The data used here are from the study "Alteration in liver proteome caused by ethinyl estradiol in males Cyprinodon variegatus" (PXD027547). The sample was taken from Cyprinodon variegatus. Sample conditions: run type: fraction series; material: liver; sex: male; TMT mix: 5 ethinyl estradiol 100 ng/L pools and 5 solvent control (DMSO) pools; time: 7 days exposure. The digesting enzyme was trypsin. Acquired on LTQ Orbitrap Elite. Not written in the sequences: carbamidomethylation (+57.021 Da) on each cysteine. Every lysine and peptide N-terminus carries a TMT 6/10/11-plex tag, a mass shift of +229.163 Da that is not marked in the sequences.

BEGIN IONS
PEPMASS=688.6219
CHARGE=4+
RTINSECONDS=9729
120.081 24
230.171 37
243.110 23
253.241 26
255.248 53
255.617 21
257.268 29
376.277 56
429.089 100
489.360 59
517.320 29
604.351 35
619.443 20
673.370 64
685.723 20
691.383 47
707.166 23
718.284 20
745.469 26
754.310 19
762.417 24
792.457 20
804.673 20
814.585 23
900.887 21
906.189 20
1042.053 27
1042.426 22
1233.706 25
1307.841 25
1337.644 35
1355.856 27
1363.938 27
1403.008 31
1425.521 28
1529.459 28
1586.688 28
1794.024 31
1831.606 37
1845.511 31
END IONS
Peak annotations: 376.277 y1+ +K | 489.360 y2+ +I | 745.469 y4+ +QQ | 517.320 b3+ +SSL | 604.351 b4+ +S | 691.383 b5+ +S | 762.417 b6+ +A | 1337.644 b11+ | 673.370 b5-H2O+ | 120.081 imm(F) | 230.171 cleaved tag
Call: SSLSSAQADFNQLAELDQQIK
Estimated confidence: fairly high
Mods: only the fixed ones
Monoisotopic mass: 2750.4492 Da
Precursor error: +3.4 ppm
Intensity explained: 35%
Cleavages seen: 8 of 20
Protein match: EF-hand domain-containing protein (A0A3Q2FM16)
Organism: Cyprinodon variegatus
Precursor neutral mass: 2750.458 Da